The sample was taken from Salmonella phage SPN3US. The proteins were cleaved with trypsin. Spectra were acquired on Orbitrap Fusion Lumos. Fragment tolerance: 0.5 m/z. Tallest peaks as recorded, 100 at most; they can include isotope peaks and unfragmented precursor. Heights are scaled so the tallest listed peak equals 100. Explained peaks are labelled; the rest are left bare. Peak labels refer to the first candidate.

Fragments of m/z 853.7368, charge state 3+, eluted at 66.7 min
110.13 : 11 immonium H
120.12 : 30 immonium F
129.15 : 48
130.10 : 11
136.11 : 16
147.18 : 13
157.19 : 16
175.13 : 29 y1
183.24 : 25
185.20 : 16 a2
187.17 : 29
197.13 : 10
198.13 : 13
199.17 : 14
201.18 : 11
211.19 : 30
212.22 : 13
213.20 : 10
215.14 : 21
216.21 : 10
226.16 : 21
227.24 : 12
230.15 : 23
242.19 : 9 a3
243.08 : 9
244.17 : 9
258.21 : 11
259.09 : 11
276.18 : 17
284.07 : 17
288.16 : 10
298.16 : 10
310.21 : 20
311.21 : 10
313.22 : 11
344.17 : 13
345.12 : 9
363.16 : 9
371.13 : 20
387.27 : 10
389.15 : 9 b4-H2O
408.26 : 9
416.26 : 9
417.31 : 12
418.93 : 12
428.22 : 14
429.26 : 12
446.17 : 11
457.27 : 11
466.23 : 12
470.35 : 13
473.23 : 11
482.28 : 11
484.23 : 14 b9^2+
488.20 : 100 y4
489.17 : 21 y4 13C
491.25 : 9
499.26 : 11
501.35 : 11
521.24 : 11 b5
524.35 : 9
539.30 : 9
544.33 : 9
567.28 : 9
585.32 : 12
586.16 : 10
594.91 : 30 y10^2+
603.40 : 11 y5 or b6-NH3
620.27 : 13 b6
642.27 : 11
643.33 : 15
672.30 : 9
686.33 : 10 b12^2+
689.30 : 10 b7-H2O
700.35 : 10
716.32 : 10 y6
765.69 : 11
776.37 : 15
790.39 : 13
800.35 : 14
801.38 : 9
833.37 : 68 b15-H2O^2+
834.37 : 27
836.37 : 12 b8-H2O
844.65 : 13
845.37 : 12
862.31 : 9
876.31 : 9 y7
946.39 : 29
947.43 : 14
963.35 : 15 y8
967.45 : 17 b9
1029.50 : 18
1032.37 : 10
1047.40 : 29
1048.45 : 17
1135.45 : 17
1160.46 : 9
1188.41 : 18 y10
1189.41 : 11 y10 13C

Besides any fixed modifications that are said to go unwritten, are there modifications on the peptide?
Yes, it bears oxidation on M8 and carbamidomethylation on C16.

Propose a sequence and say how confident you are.
1. LVGHNVSM[+15.9949]IFQEPQSC[+57.0215]LDPSER - 99%

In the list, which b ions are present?
b5, b6, b9 and b12.

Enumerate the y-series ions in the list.
y1, y4, y6, y7, y8 and y10.

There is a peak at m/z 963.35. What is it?
Ion y8 is the peak at m/z 963.35: the last 8 residues (SCLDPSER), charge 1+.

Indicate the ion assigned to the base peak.
The annotation at m/z 488.20 is y4, which stands for the last 4 residues (PSER), charge 1+.